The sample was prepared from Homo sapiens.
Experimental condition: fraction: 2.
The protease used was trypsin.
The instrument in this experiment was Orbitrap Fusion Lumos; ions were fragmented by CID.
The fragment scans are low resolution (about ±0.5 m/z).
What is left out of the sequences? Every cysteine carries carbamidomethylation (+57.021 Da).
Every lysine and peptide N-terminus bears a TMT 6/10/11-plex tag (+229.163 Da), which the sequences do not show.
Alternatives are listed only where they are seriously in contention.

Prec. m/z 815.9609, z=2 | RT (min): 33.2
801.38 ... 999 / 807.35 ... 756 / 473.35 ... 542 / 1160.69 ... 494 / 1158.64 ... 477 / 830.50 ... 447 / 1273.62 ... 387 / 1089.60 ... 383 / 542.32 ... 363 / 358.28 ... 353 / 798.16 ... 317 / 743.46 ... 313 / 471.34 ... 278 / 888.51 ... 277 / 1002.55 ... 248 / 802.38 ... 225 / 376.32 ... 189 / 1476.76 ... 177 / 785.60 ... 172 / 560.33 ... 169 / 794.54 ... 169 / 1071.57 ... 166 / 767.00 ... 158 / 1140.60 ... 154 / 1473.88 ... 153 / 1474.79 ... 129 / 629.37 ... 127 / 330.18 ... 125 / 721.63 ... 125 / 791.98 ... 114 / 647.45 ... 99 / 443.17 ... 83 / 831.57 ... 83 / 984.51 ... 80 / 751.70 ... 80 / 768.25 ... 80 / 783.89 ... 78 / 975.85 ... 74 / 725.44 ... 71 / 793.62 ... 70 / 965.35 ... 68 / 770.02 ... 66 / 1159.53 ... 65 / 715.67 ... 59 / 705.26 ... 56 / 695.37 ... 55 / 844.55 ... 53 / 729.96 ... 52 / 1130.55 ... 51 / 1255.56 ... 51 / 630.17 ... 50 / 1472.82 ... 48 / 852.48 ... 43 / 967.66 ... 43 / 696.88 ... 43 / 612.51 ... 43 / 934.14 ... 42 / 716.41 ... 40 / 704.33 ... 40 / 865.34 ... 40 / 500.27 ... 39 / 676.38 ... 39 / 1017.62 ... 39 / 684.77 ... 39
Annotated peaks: 330.18 a1 | 358.28 b1 | 376.32 y1 | 471.34 b2 | 473.35 y2 | 542.32 b3 | 560.33 y3 | 612.51 b4-NH3 | 629.37 b4 | 630.17 b4 M+1 | 647.45 y4 | 704.33 y5 | 725.44 b5-H2O | 743.46 b5 | 801.38 y6 | 802.38 y6 M+1 | 807.35 parent-H2O^2+ | 830.50 b6 | 831.57 b6 M+1 | 888.51 y7 | 967.66 b8-NH3 | 984.51 b8 | 1002.55 y8 | 1071.57 b9 | 1089.60 y9 | 1130.55 a10 | 1140.60 b10-H2O | 1158.64 b10 | 1159.53 b10 M+1 | 1160.69 y10 | 1273.62 y11
Best hit: QIASNSPGSSPK
Est. probability: 99%
Precursor mass error: -1.2 ppm; Cleavages seen: 11 of 11; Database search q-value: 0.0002; Source protein: Protein TANC1 (TANC1, Q9C0D5); Residues: 439-450; Protein's organism: Homo sapiens; Order not fixed by the main ion series: none